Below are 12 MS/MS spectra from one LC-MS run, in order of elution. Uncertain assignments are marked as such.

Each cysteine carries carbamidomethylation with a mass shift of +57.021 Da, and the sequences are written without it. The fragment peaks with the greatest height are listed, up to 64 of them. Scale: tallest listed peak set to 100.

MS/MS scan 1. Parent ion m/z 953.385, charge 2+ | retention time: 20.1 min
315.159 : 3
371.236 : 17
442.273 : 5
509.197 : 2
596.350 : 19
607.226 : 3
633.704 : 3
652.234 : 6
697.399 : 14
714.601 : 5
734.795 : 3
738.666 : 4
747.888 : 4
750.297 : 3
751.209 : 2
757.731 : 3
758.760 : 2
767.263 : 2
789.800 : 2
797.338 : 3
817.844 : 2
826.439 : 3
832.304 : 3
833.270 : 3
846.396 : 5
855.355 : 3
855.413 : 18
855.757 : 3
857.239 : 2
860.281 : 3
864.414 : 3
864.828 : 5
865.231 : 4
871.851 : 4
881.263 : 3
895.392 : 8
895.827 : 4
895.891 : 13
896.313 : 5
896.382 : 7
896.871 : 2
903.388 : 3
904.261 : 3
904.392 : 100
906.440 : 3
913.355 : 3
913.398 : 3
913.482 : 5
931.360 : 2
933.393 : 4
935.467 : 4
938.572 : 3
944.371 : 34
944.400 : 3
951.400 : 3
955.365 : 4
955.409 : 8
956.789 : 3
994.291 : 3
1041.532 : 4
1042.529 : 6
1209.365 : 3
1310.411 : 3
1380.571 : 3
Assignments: 371.236 is y3 +PVR, 442.273 is y4 +A, 596.350 is y6 +PG, 697.399 is y7 +T, 826.439 is y8 +E, 913.482 is y9 +S, 1041.532 is y10 +Q, 1380.571 is y13 +GS[Phospho]D, 865.231 is b7, 1209.365 is b10 +QSE, 1310.411 is b11 +T, 652.234 is b6-H3PO4, 767.263 is b7-H3PO4, 904.392 is p-H3PO4²⁺, 944.371 is p-H2O²⁺
Assignment: KTES[Phospho]GS[Phospho]DQSETPGAPVR (likely, 65%); else KT[Phospho]ESGS[Phospho]DQSETPGAPVR (long shot, 35%)
Protein match: Oxysterol-binding protein-related protein 5 (OSBPL5, Q9H0X9)
Residues: 322-338

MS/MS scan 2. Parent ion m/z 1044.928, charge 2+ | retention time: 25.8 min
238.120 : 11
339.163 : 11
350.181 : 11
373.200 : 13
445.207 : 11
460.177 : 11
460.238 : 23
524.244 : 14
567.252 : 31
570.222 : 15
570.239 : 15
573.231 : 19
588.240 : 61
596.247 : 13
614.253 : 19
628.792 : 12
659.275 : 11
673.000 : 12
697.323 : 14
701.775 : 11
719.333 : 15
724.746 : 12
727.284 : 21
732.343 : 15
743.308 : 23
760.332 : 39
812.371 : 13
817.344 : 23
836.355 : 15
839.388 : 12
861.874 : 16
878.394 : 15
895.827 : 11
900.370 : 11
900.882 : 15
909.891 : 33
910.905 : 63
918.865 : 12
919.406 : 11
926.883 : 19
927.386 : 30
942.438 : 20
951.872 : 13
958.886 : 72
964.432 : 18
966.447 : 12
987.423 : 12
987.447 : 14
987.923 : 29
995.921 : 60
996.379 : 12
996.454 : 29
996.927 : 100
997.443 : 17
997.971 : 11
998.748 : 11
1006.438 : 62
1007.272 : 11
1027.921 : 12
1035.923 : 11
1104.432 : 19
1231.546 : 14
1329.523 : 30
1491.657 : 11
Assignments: 567.252 is y5, 727.284 is y6 +C, 1104.432 is y9 +PS[Phospho]L, 1329.523 is y11 +PQ, 958.886 is y17²⁺, 760.332 is b8, 1006.438 is y9-H3PO4, 1231.546 is y11-H3PO4, 909.891 is y17-H3PO4²⁺, 926.883 is y17-CH4SO²⁺, 339.163 is b4-H2O, 614.253 is b7-H2O, 743.308 is b8-NH3, 1035.923 is p-H2O²⁺, 588.240 is internal PSAGM[Oxidation]Q, 927.386 is y17-CH4SO²⁺ M+1
Assignment: TAPSAGM[Oxidation]QPQPS[Phospho]LCSSAM[Oxidation]R (very likely, 90%)
Mods: oxidation on M7, phosphorylation on S12 and oxidation on M18
Protein match: Calcium/calmodulin-dependent protein kinase type II subunit gamma (CAMK2G, Q13555)
Residues: 408-426
Residues whose order the peaks leave open: T1-A2, P3-Q8, P9-Q10, P11-L13, S15-R19

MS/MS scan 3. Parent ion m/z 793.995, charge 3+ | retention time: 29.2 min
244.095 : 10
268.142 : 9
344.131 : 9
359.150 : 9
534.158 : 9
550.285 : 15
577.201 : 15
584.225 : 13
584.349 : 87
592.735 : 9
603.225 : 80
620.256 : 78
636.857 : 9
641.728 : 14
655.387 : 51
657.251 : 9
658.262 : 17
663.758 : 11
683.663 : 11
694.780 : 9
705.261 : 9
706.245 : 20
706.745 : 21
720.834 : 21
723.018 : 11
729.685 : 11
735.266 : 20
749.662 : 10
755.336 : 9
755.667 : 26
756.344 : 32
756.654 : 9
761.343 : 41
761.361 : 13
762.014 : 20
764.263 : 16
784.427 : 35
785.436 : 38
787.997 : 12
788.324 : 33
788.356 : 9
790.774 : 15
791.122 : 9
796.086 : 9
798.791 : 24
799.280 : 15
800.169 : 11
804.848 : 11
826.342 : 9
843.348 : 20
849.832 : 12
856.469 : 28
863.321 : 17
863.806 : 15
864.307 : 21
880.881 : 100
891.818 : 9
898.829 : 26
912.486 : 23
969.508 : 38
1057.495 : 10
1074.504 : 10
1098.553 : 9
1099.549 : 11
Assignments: 584.349 is y6, 655.387 is y7 +A, 784.427 is y8 +E, 912.486 is y10 +GA, 969.508 is y11 +G, 1098.553 is y12 +E, 880.881 is y18²⁺, 620.256 is b5, 577.201 is b10²⁺, 641.728 is b11²⁺ +E, 706.245 is b12²⁺ +E, 798.791 is b15²⁺ +GGA, 863.321 is b16²⁺ +E, 898.829 is b17²⁺ +A, 268.142 is b2-NH3, 603.225 is b5-NH3, 843.348 is b8-H3PO4, 592.735 is b11-H3PO4²⁺, 657.251 is b12-H3PO4²⁺, 849.832 is b17-H3PO4²⁺, 761.343 is p-H3PO4³⁺, 787.997 is p-H2O³⁺, 788.324 is p-NH3³⁺, 534.158 is internal PGS[Phospho]PD, 706.745 is b12²⁺ M+1, 1099.549 is y12 M+1
Assignment: QRS[Phospho]PAPGS[Phospho]PDEEGGAEAPAAGIR (very likely, 90%)
Mods: phosphorylation on S3 and phosphorylation on S8
Protein match: Synemin (SYNM, O15061)
Residues: 1042-1064
Residues whose order the peaks leave open: Q1-A5, P6-D10, G14-A15, P18-R23

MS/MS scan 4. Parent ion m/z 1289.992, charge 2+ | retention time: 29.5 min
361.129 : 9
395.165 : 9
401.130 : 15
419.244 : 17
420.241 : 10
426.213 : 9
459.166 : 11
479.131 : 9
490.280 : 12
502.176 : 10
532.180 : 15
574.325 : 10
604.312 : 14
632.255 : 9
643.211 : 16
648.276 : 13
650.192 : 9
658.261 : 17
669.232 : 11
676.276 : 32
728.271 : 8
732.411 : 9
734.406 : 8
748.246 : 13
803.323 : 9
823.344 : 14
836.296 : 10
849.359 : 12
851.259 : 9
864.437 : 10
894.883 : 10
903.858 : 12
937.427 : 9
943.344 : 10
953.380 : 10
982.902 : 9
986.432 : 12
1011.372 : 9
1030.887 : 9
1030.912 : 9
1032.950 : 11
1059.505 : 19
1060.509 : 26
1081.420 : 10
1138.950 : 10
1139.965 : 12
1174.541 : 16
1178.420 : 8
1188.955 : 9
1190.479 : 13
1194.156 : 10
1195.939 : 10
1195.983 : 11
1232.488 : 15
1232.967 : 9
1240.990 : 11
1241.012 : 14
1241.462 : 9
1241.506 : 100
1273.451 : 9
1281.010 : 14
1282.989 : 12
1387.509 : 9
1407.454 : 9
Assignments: 419.244 is y3 +PFR, 490.280 is y4 +A, 604.312 is y5 +N, 732.411 is y6 +K, 1059.505 is y9 +PDD, 1174.541 is y10 +D, 1188.955 is y21²⁺, 676.276 is b7, 836.296 is b8 +C, 823.344 is y15-H3PO4²⁺, 943.344 is y16-H2O²⁺, 1139.965 is y21-H3PO4²⁺, 401.130 is b4-H2O, 502.176 is b5-H2O, 658.261 is b7-H2O, 1178.420 is b12-H3PO4, 648.276 is a7, 1241.012 is p-H3PO4²⁺, 1281.010 is p-H2O²⁺
Assignment: SDTDTGVCSGT[Phospho]DEDPDDKNAPFR (toss-up, 45%); else SDTDTGVCS[Phospho]GTDEDPDDKNAPFR (toss-up, 45%)
Protein match: WD repeat-containing protein 44 (WDR44, Q5JSH3)
Residues: 574-596

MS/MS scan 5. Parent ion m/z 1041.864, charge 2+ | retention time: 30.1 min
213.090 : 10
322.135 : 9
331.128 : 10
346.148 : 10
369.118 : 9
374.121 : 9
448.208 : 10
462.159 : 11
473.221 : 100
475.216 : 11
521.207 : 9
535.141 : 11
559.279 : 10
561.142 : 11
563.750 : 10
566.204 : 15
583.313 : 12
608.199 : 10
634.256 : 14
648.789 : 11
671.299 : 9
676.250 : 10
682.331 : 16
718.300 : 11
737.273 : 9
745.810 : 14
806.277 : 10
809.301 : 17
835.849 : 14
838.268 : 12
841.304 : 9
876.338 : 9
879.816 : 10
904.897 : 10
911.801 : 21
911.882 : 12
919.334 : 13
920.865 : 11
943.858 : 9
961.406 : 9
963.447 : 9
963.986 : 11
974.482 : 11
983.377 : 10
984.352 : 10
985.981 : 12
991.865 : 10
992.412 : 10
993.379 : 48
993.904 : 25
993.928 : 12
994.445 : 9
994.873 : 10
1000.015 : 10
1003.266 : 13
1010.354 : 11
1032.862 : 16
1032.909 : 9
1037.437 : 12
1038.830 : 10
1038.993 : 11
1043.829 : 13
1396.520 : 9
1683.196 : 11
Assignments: 473.221 is y4, 992.412 is y8, 566.204 is b5, 809.301 is b7 +QD, 911.801 is b15²⁺, 919.334 is y16-H3PO4²⁺, 676.250 is b6-H2O, 1032.862 is p-H2O²⁺
Assignment: FSEDSQDS[Phospho]DDEKM[Oxidation]PDLE (likely, 80%); else FSEDS[Phospho]QDSDDEKM[Oxidation]PDLE (long shot, 5%)
Protein match: Isoform 4 of Prostaglandin E synthase 3 (PTGES3, Q15185-4)
Residues: 123-139

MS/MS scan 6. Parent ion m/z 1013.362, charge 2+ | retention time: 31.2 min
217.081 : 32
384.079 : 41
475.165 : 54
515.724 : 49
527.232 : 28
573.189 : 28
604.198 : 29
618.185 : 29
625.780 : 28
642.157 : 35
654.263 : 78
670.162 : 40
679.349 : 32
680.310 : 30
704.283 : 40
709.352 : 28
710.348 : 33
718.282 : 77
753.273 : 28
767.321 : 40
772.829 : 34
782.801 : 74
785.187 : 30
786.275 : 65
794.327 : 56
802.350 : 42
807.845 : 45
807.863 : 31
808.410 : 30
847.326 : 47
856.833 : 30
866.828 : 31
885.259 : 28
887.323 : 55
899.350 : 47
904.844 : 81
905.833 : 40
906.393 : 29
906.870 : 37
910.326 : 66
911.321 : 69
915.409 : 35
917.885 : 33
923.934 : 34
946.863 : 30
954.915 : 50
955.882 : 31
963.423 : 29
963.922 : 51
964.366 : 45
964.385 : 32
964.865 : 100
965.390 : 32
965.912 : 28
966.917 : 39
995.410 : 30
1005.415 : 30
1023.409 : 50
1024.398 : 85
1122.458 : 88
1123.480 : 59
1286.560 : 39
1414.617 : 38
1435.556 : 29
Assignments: 217.081 is b2 +DT, 384.079 is b3 +S[Phospho], 910.326 is b8, 1023.409 is b9 +L, 1122.458 is b10 +V, 475.165 is y4-H2O, 604.198 is y5-H2O, 772.829 is y14-H3PO4²⁺, 906.870 is y16-H3PO4²⁺, 1435.556 is b13-H3PO4, 718.282 is b13-H3PO4²⁺, 782.801 is b14-H3PO4²⁺, 847.326 is b15-H3PO4²⁺, 887.323 is b15-H2O²⁺, 904.844 is b16-H3PO4²⁺, 995.410 is a9, 964.366 is p-H3PO4²⁺, 964.865 is p-H3PO4²⁺ M+1
Assignment: DTS[Phospho]PDKGELVS[Phospho]DEEEDT (likely, 80%); else DT[Phospho]SPDKGELVS[Phospho]DEEEDT (long shot, 20%)
Protein match: TBC1 domain family member 2B (TBC1D2B, Q9UPU7)
Residues: 947-963

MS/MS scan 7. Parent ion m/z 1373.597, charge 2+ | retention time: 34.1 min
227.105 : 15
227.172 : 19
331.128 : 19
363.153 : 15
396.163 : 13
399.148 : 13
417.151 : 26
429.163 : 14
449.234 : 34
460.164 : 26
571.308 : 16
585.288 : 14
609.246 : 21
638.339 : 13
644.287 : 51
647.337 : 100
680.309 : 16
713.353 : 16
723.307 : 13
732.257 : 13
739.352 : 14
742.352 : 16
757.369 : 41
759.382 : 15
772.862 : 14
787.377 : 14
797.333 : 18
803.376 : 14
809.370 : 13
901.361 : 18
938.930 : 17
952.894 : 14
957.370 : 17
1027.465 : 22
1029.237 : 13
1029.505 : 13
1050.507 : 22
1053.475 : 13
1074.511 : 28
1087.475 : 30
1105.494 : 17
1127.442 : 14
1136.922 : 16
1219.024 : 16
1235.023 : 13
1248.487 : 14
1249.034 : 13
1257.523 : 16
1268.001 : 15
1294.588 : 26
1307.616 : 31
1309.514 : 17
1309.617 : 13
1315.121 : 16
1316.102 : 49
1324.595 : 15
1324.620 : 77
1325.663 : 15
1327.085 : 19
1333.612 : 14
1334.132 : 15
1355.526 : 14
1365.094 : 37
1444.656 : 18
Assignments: 449.234 is y4, 647.337 is y6 +PT, 901.361 is y8 +SS[Phospho], 723.307 is y13²⁺, 1294.588 is y24²⁺, 644.287 is b6, 757.369 is b7 +L, 1105.494 is b11, 803.376 is y8-H3PO4, 1074.511 is y10-H3PO4, 1444.656 is y14-H3PO4, 399.148 is b4-H2O, 739.352 is b7-H2O, 1087.475 is b11-H2O, 1324.620 is p-H3PO4²⁺, 1365.094 is p-NH3²⁺, 460.164 is internal SEEN
Assignment: ASEENLLSSSSVPSADRDSS[Phospho]PTTNSK (likely, 70%); else ASEENLLSSSSVPSADRDS[Phospho]SPTTNSK (long shot, 15%)
Protein match: Eukaryotic translation initiation factor 4E transporter (EIF4ENIF1, Q9NRA8)
Residues: 733-758

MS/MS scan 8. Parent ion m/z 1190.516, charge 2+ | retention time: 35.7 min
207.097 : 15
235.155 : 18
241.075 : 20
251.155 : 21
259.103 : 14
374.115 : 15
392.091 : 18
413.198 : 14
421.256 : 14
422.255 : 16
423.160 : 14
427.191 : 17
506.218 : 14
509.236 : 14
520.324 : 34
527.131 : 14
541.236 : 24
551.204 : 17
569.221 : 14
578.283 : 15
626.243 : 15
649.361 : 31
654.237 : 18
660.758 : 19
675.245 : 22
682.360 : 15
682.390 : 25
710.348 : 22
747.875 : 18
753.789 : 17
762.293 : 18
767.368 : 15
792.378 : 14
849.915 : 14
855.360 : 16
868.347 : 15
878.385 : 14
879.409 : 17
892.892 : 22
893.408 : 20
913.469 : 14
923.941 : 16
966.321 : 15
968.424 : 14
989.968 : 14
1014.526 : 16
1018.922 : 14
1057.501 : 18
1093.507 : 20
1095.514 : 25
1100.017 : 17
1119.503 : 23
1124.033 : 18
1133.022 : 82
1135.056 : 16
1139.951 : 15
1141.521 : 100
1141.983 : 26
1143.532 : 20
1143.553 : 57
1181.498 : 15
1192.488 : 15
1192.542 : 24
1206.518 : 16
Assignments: 682.390 is y6, 913.469 is y9 +GSS, 1014.526 is y10 +T, 1143.553 is y11 +E, 541.236 is b5, 966.321 is b8 +S[Phospho]EE, 423.160 is b4-NH3, 868.347 is b8-H3PO4, 675.245 is b12-NH3²⁺, 753.789 is b14-H2O²⁺, 1141.521 is p-H3PO4²⁺, 1181.498 is p-H2O²⁺
Assignment: HSSQTS[Phospho]EESAIETGSSSSTFIK (toss-up, 45%); else HS[Phospho]SQTSEESAIETGSSSSTFIK (long shot, 20%); else HSS[Phospho]QTSEESAIETGSSSSTFIK (long shot, 15%); else HSSQTSEES[Phospho]AIETGSSSSTFIK (long shot, 10%)
Protein match: Platelet-derived growth factor receptor alpha (PDGFRA, P16234)
Residues: 1040-1061

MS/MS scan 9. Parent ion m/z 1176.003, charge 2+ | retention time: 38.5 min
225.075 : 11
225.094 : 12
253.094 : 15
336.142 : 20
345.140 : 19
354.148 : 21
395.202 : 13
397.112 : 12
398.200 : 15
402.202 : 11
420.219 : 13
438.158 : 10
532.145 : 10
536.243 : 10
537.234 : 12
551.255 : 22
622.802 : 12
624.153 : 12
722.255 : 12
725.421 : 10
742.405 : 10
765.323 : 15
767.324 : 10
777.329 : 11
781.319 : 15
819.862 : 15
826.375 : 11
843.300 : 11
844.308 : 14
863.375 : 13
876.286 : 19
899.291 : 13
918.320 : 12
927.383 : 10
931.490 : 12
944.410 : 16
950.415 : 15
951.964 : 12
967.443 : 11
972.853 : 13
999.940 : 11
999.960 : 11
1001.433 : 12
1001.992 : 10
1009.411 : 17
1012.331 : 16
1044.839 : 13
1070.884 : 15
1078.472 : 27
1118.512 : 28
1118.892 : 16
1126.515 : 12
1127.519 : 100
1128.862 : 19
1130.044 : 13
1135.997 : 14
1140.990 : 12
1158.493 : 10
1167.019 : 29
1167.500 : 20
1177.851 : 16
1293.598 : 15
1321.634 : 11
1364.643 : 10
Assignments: 863.375 is y9, 950.415 is y10 +S, 1078.472 is y11 +Q, 1118.512 is y21²⁺, 253.094 is b2 +DH, 354.148 is b3 +T, 777.329 is b7-H3PO4, 225.094 is a2, 1167.019 is p-H2O²⁺, 1167.500 is p-NH3²⁺
Assignment: DHTPS[Phospho]QELALTQSVGGDSSADR (toss-up, 45%); else DHT[Phospho]PSQELALTQSVGGDSSADR (long shot, 25%); else DHTPSQELALT[Phospho]QSVGGDSSADR (long shot, 20%)
Protein match: N(6)-adenosine-methyltransferase catalytic subunit METTL3 (METTL3, Q86U44)
Residues: 346-367

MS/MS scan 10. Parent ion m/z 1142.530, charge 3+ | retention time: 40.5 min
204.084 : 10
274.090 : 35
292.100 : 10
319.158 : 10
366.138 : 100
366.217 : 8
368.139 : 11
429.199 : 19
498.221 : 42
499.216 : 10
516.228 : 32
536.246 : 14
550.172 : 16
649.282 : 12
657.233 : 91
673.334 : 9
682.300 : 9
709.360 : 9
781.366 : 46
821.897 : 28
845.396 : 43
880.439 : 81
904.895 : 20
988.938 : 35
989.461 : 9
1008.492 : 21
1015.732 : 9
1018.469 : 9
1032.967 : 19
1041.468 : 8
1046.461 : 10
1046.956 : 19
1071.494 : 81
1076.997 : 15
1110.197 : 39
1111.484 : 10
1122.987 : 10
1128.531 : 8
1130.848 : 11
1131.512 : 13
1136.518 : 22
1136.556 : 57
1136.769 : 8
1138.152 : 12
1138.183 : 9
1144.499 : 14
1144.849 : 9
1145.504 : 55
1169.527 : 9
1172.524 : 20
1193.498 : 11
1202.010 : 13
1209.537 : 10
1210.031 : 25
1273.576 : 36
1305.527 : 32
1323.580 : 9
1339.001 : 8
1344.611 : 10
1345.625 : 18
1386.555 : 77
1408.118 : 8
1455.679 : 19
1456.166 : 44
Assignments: 319.158 is y3 +GDK, 649.282 is y7, 845.396 is y9 +PV, 1071.494 is y11 +PE, 536.246 is y11²⁺, 1172.524 is y12 +T, 1273.576 is y13 +T, 1344.611 is y14 +A, 904.895 is y18²⁺, 988.938 is y20²⁺ +PA, 1046.461 is y21²⁺ +D, 1145.504 is y23²⁺ +PT, 1209.537 is y24²⁺ +Q, 1455.679 is y29²⁺, 429.199 is b4, 516.228 is b5 +S, 781.366 is b8 +PPA, 880.439 is b9 +V, 1008.492 is b10 +Q, 1136.556 is b11 +Q, 498.221 is b5-H2O, 1136.518 is p-H2O³⁺, 1046.956 is y21²⁺ M+1, 1210.031 is y24²⁺ M+1
Assignment: VEEASPPAVQQPTDPAS[Phospho]PTVATTPEPVGSDAGDK (likely, 70%); else VEEASPPAVQQPTDPASPT[Phospho]VATTPEPVGSDAGDK (long shot, 20%)
Protein match: DNA (cytosine-5)-methyltransferase 3A (DNMT3A, Q9Y6K1)
Residues: 239-272

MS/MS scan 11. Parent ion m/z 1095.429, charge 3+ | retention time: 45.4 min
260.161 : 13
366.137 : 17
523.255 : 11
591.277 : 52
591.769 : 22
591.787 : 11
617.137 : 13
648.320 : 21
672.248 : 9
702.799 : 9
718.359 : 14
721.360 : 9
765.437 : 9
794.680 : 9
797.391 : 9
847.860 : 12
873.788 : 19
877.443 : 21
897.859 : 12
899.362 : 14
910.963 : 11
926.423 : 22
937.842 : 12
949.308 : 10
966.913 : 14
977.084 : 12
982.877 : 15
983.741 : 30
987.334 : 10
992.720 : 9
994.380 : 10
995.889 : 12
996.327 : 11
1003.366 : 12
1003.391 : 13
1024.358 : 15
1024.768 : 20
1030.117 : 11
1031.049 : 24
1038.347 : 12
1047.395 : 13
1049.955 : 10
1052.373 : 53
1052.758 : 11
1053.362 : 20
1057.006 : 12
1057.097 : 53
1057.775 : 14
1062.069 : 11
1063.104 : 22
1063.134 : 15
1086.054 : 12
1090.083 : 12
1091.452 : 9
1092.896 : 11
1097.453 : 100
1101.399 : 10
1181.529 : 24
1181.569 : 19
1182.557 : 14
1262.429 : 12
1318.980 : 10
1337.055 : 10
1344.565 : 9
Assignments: 797.391 is y6, 926.423 is y7 +E, 1181.569 is y10 +PSA, 591.277 is y10²⁺, 873.788 is b15²⁺, 1052.373 is b18²⁺ +DEL, 995.889 is y17-H2O²⁺, 1181.529 is y21-H3PO4²⁺, 987.334 is b17-NH3²⁺, 1003.391 is b18-H3PO4²⁺
Assignment: VLS[Phospho]GNCNHQEGTS[Phospho]SDDELPSAEM[Oxidation]IDFQK (long shot, 20%); else VLS[Phospho]GNCNHQEGTSS[Phospho]DDELPSAEM[Oxidation]IDFQK (long shot, 15%); else VLS[Phospho]GNCNHQEGT[Phospho]SSDDELPSAEM[Oxidation]IDFQK (long shot, 10%); else VLSGNCNHQEGTS[Phospho]S[Phospho]DDELPSAEM[Oxidation]IDFQK (long shot, 5%)

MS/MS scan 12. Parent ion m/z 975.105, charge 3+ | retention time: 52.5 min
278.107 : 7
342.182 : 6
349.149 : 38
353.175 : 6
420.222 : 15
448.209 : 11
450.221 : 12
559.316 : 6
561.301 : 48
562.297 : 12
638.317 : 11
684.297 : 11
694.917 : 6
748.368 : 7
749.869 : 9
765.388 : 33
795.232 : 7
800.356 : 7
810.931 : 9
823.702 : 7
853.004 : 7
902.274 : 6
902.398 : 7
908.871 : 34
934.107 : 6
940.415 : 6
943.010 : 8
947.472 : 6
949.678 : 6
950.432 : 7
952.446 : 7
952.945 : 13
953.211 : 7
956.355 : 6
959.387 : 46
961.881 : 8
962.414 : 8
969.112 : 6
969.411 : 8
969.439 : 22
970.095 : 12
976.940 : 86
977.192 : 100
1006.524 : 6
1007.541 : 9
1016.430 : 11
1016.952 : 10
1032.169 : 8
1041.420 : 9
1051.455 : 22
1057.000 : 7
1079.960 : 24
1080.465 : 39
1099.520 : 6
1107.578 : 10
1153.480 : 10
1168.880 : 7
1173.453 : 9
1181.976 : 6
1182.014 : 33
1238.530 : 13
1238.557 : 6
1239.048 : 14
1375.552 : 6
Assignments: 908.871 is y16²⁺, 959.387 is y17²⁺ +T, 1051.455 is y19²⁺ +AL, 1079.960 is y20²⁺ +G, 1153.480 is y21²⁺ +F, 1182.014 is y22²⁺ +G, 1238.557 is y23²⁺ +L, 349.149 is b3 +YNA, 561.301 is b5 +VL, 765.388 is b7 +GF, 1006.524 is b10 +GAL, 1107.578 is b11 +T, 748.368 is b7-NH3, 969.112 is p-H2O³⁺, 969.439 is p-NH3³⁺, 1080.465 is y20²⁺ M+1, 1239.048 is y23²⁺ M+1
Assignment: YNAVLGFGALTPTSPQSSHPDS[Phospho]PENEK (toss-up, 55%); else YNAVLGFGALTPTSPQSS[Phospho]HPDSPENEK (long shot, 15%); else YNAVLGFGALTPTSPQS[Phospho]SHPDSPENEK (long shot, 10%); else YNAVLGFGALTPTS[Phospho]PQSSHPDSPENEK (long shot, 5%)
Protein match: PHD finger protein 21A (PHF21A, Q96BD5)
Residues: 434-460

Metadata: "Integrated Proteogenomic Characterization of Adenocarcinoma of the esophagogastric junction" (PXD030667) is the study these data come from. The sample comes from Homo sapiens. The digesting enzyme was trypsin. Measurements were performed with autoflex as the instrument.